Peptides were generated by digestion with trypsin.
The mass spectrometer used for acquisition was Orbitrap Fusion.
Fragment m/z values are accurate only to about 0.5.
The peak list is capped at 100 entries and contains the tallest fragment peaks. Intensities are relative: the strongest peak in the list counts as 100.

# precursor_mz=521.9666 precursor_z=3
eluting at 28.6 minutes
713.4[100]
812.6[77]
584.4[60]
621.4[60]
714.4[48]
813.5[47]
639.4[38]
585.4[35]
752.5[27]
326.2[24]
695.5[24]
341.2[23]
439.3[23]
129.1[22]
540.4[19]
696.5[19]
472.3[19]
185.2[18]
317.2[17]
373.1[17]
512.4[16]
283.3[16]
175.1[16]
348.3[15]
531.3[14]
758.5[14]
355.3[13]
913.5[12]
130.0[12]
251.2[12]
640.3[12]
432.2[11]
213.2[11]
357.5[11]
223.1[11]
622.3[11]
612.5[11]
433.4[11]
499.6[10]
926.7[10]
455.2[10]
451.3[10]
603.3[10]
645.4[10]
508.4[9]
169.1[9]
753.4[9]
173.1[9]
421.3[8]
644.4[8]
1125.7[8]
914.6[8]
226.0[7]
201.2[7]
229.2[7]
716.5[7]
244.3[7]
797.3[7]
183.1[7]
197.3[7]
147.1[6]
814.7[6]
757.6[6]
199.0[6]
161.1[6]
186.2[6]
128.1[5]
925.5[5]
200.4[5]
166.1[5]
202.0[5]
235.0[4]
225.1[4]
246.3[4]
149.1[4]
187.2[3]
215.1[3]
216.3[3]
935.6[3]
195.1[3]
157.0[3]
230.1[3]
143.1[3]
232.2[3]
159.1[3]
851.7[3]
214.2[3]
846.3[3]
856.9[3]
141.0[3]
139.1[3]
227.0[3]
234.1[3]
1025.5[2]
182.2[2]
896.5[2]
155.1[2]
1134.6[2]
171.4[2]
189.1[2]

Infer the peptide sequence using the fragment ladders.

Precursor m/z 521.9666, charge 3+, neutral mass 1562.878 Da.

The y series goes from the C-terminus, and its starting value is water plus a proton (19.018):
y1 147.1: +128.1 = K/Q
y2 244.3: +97.2 = P
y3 341.2: +96.9 = P
y5 584.4: +243.2 = a gap that could be D + K/Q, or E + N, or G + W, or R + S
y6 713.4: +129.0 = E
y7 812.6: +99.2 = V
y8 925.5: +112.9 = L/I
y10 1125.7: +200.2 = a gap that could be A + E, or L/I + S, or T + V
From the last y ion to the intact peptide (MH+): 438.2 = unidentified residues

Here is the b series, read from the N-terminus and starting from a proton (1.007):
b2 189.1: +188.1 = a gap that could be G + M, or S + T
b3 326.2: +137.1 = H
b4 439.3: +113.1 = L/I
b5 540.4: +101.1 = T
b6 639.4: +99.0 = V
b7 752.5: +113.1 = L/I
b8 851.7: +99.2 = V

These singly charged ions give only part of the sequence: [188.1]HLTVLVE[243.2]PP(K/Q). L = Leu or Ile.

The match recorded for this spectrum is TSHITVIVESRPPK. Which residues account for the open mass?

TS accounts for the 188.1 gap (calc. 188.080).
SR accounts for the 243.2 gap (calc. 243.133).
Whole peptide: calculated 1562.878 Da, measured 1562.878.

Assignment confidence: 99%
Peaks accounted for: 129.1 y1-H2O+; 147.1 y1+; 161.1 a2+; 189.1 b2+; 244.3 y2+; 326.2 b3+; 341.2 y3+; 357.5 y6++; 421.3 b4-H2O+; 439.3 b4+; 540.4 b5+; 584.4 y5+; 612.5 b11++; 621.4 b6-H2O+; 622.3 b6-H2O+ M+1; 639.4 b6+; 640.3 b6+ M+1; 695.5 y6-H2O+; 713.4 y6+; 714.4 y6+ M+1; 752.5 b7+; 753.4 b7+ M+1; 812.6 y7+; 813.5 y7+ M+1; 851.7 b8+; 925.5 y8+; 1125.7 y10+